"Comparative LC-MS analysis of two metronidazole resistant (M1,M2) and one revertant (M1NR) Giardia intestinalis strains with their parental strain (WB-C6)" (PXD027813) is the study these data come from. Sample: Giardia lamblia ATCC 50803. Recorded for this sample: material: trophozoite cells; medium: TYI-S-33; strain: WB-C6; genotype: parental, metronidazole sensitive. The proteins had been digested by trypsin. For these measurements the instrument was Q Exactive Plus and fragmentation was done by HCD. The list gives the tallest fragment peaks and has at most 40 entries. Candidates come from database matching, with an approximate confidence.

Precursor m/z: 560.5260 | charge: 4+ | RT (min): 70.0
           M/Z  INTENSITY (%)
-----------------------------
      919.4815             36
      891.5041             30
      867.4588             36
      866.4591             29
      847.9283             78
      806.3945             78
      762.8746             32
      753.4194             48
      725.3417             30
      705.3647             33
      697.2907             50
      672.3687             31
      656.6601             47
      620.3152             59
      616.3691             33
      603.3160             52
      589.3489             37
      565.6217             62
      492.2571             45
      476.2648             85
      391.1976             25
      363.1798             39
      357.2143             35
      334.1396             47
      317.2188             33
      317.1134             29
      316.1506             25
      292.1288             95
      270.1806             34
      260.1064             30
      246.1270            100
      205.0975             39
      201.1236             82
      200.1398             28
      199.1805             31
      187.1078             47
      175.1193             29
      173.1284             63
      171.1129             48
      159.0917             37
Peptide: GDVC[Carbamidomethyl]LGIDHDKFEHALDAVK (prob. 90%)
Modified residues: carbamidomethylation on C4; Monoisotopic mass: 2238.0739 Da; Mass error: +0.4 ppm; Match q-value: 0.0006; Peptide ends: one end was not made by the enzyme; Order taken from the database: G1-V3, G6-I7, H9-E13, A15-D17, A18-K20
Interpreted peaks:
y3+	317.2188
internal-DKF	391.1976
y15+++	565.6217
y16+++	603.3160
y6+	616.3691
y17+++	656.6601
y12++	705.3647
y7+	753.4194
y13++	762.8746
y15++	847.9283